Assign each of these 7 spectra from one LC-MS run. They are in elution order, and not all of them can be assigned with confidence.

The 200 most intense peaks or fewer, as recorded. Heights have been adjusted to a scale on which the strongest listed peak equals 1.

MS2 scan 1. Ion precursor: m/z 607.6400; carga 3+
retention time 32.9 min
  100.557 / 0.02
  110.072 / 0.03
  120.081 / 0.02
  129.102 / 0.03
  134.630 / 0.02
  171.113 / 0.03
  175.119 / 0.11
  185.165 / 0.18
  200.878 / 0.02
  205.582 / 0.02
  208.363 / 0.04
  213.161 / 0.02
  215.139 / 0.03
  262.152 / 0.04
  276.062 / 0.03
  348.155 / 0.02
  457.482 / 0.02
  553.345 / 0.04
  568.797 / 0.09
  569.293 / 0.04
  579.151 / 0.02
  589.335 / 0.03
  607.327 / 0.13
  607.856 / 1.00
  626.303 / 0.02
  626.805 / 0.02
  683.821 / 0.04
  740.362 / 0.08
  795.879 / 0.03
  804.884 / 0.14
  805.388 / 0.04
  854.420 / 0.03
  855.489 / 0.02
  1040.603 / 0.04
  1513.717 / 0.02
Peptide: LVEIDN[+0.9840]GKQREFESR
Estimated confidence: 99%
Elemental formula: C77H125N23O28 | Intensity explained: 36% | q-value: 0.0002
Ion assignments:
  175.119 y1
  262.152 y2
  568.797 y9++
  626.303 y10++
  683.821 y11++
  740.362 y12++
  804.884 y13++
  854.420 y14++
  213.161 b2
  795.879 y13-H2O++
  185.165 a2
  120.081 Imm-F
  569.293 y9++ 13C
  626.805 y10++ 13C
  805.388 y13++ 13C

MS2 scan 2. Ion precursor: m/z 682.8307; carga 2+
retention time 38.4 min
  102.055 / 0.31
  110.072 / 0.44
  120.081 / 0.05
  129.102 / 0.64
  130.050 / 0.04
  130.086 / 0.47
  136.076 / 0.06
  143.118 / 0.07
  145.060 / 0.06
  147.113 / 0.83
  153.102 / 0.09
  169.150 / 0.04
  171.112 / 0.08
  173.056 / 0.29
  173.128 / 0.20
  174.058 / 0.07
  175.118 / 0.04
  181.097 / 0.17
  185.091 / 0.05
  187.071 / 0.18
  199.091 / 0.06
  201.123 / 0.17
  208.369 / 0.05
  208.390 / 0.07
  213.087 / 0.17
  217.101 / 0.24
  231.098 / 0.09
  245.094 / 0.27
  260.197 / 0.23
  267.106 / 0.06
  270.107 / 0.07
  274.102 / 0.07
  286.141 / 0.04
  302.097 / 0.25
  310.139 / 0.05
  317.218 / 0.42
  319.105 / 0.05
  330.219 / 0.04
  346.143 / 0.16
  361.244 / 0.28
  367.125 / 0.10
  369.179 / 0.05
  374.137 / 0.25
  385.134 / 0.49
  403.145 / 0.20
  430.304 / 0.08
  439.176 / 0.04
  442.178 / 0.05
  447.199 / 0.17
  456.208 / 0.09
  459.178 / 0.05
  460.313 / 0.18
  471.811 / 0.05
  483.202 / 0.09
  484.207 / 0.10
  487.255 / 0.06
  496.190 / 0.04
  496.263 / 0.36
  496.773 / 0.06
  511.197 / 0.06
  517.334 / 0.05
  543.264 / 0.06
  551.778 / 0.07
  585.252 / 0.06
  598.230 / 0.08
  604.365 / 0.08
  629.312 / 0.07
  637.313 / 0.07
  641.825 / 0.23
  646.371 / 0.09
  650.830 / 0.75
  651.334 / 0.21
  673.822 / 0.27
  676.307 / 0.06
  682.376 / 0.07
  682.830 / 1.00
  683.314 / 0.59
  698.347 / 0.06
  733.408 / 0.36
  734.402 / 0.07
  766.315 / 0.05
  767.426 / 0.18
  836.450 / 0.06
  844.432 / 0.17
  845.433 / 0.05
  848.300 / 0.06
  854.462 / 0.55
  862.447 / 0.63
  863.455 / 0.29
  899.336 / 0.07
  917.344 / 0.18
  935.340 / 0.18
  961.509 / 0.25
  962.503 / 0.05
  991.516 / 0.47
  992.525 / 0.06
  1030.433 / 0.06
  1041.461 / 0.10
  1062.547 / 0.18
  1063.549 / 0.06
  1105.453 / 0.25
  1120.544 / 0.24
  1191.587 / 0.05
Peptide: [+26.0157]-M[+15.9949]AEHSYSSLGLK
Estimated confidence: 90%
Intensity explained: 57% | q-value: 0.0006
Ion assignments:
  147.113 y1
  260.197 y2
  317.218 y3
  430.304 y4
  517.334 y5
  604.365 y6
  767.426 y7
  854.462 y8
  991.516 y9
  496.263 y9++
  1191.587 y11
  245.094 b2
  374.137 b3
  511.197 b4
  598.230 b5
  1105.453 b10
  129.102 y1-H2O
  130.086 y1-NH3
  836.450 y8-H2O
  487.255 y9-H2O++
  551.778 y10-H2O++
  181.097 b2-CH4SO
  310.139 b3-CH4SO
  447.199 b4-CH4SO
  917.344 b8-H2O
  459.178 b8-H2O++
  1030.433 b9-H2O
  1041.461 b10-CH4SO
  217.101 a2
  346.143 a3
  483.202 a4
  650.830 prec-CH4SO++
  673.822 prec-H2O++
  682.830 prec++
  143.118 int(LG-CO)
  171.112 int(LG)
  173.128 int(SL-CO)
  201.123 int(SL)
  102.055 Imm-E
  110.072 Imm-H
  136.076 Imm-Y
  651.334 prec-CH4SO++ 13C
  992.525 y9 13C

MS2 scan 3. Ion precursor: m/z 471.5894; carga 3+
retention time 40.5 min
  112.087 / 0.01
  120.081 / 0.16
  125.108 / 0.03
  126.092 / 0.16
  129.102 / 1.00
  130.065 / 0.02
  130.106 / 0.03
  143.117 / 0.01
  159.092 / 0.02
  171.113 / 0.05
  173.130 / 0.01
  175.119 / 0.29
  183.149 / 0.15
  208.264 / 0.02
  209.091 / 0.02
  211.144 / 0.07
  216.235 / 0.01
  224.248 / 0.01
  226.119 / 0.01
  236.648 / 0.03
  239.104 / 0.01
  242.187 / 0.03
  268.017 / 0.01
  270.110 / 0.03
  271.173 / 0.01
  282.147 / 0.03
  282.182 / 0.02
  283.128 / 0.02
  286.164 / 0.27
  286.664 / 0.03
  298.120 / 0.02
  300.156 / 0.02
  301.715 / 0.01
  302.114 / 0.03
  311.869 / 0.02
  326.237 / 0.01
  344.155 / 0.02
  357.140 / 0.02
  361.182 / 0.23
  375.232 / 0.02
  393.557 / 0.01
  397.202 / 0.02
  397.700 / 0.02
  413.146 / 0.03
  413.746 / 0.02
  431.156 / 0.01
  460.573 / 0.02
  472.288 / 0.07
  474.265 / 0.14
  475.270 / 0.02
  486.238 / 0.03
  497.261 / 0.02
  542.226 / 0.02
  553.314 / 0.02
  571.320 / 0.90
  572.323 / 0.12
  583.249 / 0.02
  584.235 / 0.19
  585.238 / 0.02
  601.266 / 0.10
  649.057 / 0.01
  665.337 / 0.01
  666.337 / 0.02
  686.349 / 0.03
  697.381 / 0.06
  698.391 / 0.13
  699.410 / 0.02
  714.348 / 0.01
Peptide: [+42.0106]-KEWDLKPIADR
Estimated confidence: 85%
Elemental formula: C64H101N17O19 | Intensity explained: 58% | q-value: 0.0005
Ion assignments:
  175.119 y1
  361.182 y3
  474.265 y4
  571.320 y5
  286.164 y5++
  699.410 y6
  171.113 b1
  300.156 b2
  486.238 b3
  601.266 b4
  714.348 b5
  344.155 y3-NH3
  553.314 y5-H2O
  282.147 b2-H2O
  283.128 b2-NH3
  583.249 b4-H2O
  584.235 b4-NH3
  143.117 a1
  686.349 a5
  183.149 int(PI-CO)
  211.144 int(PI)
  242.187 int(LK)
  282.182 int(PIA)
  302.114 int(WD)
  413.146 int(EWD-H2O)
  431.156 int(EWD)
  112.087 Imm-R-NH3
  159.092 Imm-W
  286.664 y5++ 13C
  475.270 y4 13C
  572.323 y5 13C
  585.238 b4-NH3 13C

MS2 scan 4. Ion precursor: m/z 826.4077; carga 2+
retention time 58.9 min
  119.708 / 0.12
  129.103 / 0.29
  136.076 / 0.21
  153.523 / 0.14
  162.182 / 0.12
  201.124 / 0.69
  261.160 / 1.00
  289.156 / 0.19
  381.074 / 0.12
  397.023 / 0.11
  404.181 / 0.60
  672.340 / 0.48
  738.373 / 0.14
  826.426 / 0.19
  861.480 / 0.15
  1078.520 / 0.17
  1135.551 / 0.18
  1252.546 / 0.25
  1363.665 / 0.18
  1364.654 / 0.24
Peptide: [+26.0157]-YVDLGGSYVGPTQNR
Estimated confidence: 40%
Ion assignments:
  672.340 y6
  1078.520 y10
  1135.551 y11
  289.156 b2
  404.181 b3
  1363.665 b13
  261.160 a2
  136.076 Imm-Y

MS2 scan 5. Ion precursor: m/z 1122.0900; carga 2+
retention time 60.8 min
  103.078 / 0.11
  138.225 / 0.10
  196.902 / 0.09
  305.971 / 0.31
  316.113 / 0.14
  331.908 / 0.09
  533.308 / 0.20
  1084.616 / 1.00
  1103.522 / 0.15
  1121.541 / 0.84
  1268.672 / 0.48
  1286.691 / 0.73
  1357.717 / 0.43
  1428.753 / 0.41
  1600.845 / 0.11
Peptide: LIDAETTAAAW[+15.9949]PNVAAVSITGR
Estimated confidence: 40%
Ion assignments:
  533.308 y5
  1084.616 y11
  1286.691 y12
  1357.717 y13
  1428.753 y14
  1600.845 y16
  1268.672 y12-H2O
  316.113 int(DAE)

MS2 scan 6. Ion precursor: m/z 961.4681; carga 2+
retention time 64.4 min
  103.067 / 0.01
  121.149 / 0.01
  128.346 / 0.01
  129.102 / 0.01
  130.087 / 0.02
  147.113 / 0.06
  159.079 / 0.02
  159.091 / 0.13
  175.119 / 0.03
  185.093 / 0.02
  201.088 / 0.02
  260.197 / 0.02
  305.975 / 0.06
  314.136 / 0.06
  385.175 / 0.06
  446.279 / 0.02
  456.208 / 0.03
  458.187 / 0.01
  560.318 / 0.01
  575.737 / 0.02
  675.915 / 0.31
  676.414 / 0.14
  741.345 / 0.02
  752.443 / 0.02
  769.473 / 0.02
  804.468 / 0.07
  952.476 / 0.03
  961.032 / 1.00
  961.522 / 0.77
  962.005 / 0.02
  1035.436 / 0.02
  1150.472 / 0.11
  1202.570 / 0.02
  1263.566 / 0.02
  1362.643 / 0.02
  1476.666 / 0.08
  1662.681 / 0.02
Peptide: no confident match

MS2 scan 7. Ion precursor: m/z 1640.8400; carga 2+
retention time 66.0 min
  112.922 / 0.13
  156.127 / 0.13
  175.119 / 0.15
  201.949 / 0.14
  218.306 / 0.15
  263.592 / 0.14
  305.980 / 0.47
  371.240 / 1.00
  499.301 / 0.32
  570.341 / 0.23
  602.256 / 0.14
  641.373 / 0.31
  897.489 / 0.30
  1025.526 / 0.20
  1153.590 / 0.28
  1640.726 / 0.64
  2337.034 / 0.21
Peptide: GPLGLTDLELAQQLQQEEYQQQQAAQPVR with an M+1 precursor
Estimated confidence: 80%
Ion assignments:
  175.119 y1
  371.240 y3
  499.301 y4
  570.341 y5
  641.373 y6
  897.489 y8

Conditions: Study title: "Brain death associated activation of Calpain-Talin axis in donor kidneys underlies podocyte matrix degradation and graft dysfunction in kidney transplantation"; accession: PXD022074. Organism: Homo sapiens. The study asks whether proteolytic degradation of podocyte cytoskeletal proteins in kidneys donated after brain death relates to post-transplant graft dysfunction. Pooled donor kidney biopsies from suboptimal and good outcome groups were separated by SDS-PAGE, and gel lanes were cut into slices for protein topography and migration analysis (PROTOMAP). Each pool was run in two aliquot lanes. The sample: run type: fraction series; material: kidney cortex biopsy, pooled; fraction: gel slice 12. The protein sample was treated with trypsin for digestion. Instrument = Q Exactive HF.